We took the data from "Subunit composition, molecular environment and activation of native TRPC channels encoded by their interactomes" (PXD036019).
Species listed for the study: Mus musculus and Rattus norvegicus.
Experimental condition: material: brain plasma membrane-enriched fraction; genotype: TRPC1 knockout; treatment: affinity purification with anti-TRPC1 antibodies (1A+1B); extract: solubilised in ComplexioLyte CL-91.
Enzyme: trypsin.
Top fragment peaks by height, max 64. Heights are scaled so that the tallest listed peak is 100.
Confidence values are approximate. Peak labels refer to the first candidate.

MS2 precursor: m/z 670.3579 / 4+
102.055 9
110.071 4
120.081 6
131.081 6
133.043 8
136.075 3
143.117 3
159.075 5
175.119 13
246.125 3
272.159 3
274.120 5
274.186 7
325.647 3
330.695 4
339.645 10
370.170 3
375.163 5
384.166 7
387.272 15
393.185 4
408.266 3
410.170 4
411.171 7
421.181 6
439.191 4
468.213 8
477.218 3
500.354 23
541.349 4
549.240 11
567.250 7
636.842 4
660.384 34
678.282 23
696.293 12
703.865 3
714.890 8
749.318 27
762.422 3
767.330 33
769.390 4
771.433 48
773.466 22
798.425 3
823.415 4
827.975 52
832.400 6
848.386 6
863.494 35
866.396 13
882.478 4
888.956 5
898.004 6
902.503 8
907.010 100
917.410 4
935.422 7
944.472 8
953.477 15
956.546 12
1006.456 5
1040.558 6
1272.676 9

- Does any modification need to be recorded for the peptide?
  Yes, as follows: carbamidomethylation on C15 and carbamidomethylation on C19.

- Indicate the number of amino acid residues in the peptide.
  Residues: 23.

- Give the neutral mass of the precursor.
  Using (m/z − 1.00728) × 4, the mass is 2677.402 Da.

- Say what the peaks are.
  y1 +R (175.12) | y2 +V (274.19) | y3 +L (387.27) | y4 +L (500.35) | y5 +C[Carbamidomethyl] (660.38) | y5 2+ (330.70) | y6 +L (773.47) | y7 +E (902.50) | y10 +PC[Carbamidomethyl]L (1272.68) | y10 2+ (636.84) | y11 2+ +R (714.89) | y12 2+ +L (771.43) | y13 2+ +L (827.98) | y14 2+ +A (863.49) | y15 2+ +S (907.01) | y16 2+ +V (956.55) | b4 (439.19) | b5 +Q (567.25) | b6 +E (696.29) | b7 +A (767.33) | b7 2+ (384.17) | b8 +V (866.40) | b9 2+ +S (477.22) | b13 2+ (703.87) | b16 2+ +PC[Carbamidomethyl]L (888.96) | b17 2+ +E (953.48) | y12-H2O 2+ (762.42) | y15-H2O 2+ (898.00) | b4-H2O (421.18) | b5-H2O (549.24) | b6-H2O (678.28) | b6-H2O 2+ (339.65) | b7-H2O (749.32) | b7-H2O 2+ (375.16) | b8-H2O (848.39) | b9-H2O (935.42) | b9-H2O 2+ (468.21) | b10-H2O (1006.46) | b15-H2O 2+ (823.42) | b17-H2O 2+ (944.47) | a1 (102.06) | int(SA-CO) (131.08) | int(SA) (159.08) | int(C[Carbamidomethyl]L-CO) (246.13) | int(SAL) (272.16) | int(C[Carbamidomethyl]L) (274.12) | H immonium (110.07) | C(cam) immonium (133.04)

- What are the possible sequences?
  EATHQEAVSALLRPC[Carbamidomethyl]LELC[Carbamidomethyl]LLVR (confident, 99%)

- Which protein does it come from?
  Protein scribble homolog (Scrib, Q80U72, Mus musculus), residues 1054 to 1076; number of other genes with the same peptide: 1.

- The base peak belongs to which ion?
  The peak at m/z 907.010 comes from y15 2+, that is, the last 15 residues (SALLRPCLELCLLVR), charge 2+.

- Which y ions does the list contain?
  y1, y2, y3, y4, y5, y6, y7, y10, y11, y12, y13, y14, y15 and y16.

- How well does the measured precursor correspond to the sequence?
  Theory gives m/z 670.3584; the error is then -0.7 ppm.